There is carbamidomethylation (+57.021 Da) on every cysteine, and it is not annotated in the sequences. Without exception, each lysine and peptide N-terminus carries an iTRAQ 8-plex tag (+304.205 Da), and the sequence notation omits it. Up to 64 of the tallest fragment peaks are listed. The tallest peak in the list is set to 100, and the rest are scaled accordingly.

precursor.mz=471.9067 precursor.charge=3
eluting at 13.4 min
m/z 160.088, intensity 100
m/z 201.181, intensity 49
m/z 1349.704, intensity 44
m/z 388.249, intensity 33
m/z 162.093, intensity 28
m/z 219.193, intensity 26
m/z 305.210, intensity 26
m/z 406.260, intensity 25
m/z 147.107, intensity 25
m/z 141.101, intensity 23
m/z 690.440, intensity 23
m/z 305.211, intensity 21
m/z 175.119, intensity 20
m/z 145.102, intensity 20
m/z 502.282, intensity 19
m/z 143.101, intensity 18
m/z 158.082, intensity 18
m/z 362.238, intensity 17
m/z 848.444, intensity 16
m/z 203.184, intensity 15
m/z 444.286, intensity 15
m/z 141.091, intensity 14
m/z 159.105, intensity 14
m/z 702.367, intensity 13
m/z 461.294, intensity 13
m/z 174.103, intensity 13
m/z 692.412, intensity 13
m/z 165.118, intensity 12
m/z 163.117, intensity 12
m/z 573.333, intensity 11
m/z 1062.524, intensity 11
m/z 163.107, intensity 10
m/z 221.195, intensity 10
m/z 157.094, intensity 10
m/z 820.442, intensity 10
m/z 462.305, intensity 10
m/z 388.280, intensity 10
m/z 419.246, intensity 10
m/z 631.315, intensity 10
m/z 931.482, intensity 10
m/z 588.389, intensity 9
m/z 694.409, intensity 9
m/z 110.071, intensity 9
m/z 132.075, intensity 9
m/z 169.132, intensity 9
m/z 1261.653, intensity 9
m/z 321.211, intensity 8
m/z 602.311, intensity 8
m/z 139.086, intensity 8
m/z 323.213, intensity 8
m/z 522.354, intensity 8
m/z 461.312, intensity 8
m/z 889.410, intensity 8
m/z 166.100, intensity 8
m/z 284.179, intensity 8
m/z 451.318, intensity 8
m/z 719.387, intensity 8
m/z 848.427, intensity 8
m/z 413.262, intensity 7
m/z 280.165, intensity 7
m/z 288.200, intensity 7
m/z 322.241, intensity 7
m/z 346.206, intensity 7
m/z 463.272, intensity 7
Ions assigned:
- 175.119: y1
- 288.200: y2
- 419.246: y3
- 461.312: b1
- 719.387: b3
- 848.444: b4
- 502.282: y4-CH4SO
- 889.410: y7-CH4SO
- 573.333: b2-NH3
- 702.367: b3-NH3
- 931.482: b5-CH4SO
- 1062.524: b6-CH4SO
- 820.442: a4
- 305.211: cleaved tag
Peptide: REEEM[Oxidation]MIR
Reliability: 75%
Could also be: REEEMM[Oxidation]IR (15%)
From protein: Splicing factor, proline- and glutamine-rich (Sfpq, Q8VIJ6)

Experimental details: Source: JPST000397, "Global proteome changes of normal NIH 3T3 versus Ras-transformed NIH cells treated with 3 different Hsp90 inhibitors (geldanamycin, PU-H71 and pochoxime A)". The sample was obtained from Mus musculus. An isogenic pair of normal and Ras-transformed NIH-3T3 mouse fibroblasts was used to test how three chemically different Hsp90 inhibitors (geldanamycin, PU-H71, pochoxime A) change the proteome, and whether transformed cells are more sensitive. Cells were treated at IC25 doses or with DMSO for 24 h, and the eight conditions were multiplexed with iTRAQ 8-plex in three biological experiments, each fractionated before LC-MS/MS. The sample: material: cultured fibroblast cells; time: 24 h treatment; medium: DMEM with 10% fetal bovine serum; mixed in run: normal NIH-3T3 and Ras-transformed NIH-3T3 cells treated with vehicle (DMSO), geldanamycin, PU-H71 or pochoxime A. Digested with trypsin. Mass spectrometer: TripleTOF 5600.